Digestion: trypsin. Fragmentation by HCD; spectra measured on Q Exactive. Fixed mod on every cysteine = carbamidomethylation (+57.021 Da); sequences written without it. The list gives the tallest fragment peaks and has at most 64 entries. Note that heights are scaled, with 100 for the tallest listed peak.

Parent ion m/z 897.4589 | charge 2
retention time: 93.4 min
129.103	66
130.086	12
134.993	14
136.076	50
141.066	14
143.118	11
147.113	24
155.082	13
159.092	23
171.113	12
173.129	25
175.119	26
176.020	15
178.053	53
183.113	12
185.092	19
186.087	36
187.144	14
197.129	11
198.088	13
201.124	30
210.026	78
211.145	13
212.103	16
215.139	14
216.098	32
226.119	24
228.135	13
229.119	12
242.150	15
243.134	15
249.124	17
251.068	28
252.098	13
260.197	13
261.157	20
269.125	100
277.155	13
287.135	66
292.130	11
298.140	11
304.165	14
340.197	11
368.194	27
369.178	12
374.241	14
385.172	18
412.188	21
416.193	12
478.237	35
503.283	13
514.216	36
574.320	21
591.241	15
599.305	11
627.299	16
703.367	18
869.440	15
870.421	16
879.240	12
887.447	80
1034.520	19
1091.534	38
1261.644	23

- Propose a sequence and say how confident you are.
  ANTVFGLGFPSEAELNK - 99%

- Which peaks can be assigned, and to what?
  y1-H2O = 129.103, y1-NH3 = 130.086, y1 = 147.113, b2 = 186.087, internal GLG = 228.135, y2 = 261.157, b3-H2O = 269.125, b3 = 287.135, internal VFG = 304.165, b4-H2O = 368.194, b4-NH3 = 369.178, y3 = 374.241, internal PSEA = 385.172, y4 = 503.283, internal PSEAE = 514.216, y5 = 574.320, internal PSEAEL = 627.299, y8-H2O = 869.440, y8-NH3 = 870.421, y8 = 887.447, y9 = 1034.520, y12 = 1261.644